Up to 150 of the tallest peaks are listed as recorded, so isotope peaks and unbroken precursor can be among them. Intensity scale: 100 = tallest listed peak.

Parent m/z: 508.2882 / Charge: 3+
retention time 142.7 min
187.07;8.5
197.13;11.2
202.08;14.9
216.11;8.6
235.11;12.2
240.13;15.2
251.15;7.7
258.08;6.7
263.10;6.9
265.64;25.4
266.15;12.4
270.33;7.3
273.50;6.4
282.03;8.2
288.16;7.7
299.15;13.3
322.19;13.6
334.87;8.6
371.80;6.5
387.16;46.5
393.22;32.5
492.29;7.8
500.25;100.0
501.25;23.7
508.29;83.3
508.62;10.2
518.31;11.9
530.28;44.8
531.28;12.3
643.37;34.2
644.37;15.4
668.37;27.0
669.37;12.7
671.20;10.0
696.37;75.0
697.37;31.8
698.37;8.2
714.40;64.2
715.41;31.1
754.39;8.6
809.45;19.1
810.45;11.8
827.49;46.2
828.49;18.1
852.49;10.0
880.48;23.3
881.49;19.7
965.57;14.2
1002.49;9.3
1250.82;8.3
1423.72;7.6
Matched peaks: 393.22 y3; 530.28 y4; 265.64 y4^2; 643.37 y5; 322.19 y5^2; 714.40 y6; 827.49 y7; 387.16 b3; 500.25 b4; 299.15 b5^2; 696.37 b6; 809.45 b7; 880.48 b8; 668.37 a6; 852.49 a8; 508.29 prec^3; 197.13 internal-PV; 251.15 internal-LH; 266.15 y4^2 iso1; 501.25 b4 iso1; 508.62 prec^3 iso1; 531.28 y4 iso1; 644.37 y5 iso1; 669.37 a6 iso1; 697.37 b6 iso1; 698.37 b6 iso2; 715.41 y6 iso1; 810.45 b7 iso1; 828.49 y7 iso1; 881.49 b8 iso1
Candidate: RDDIPVLALHFAR, probability 99%
Formula: C69H111N21O18
Calculated monoisotopic mass: 1521.8416 Da
Precursor mass error: +0.8 ppm
Matched intensity: 82%
Protein match: Sigma-54-dependent transcriptional regulator (CT0108, Q8KG60)
Protein positions: 579-591
Residues whose order the peaks leave open: R1-D3, F11-R13

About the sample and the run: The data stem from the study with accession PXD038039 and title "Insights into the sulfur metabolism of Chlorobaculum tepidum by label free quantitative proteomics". Material from Chlorobaculum tepidum TLS was analysed. Sample details: material: whole cell lysate; time: 20 hours post incubation. The enzyme used for digestion was trypsin. Method used for fragmentation: HCD.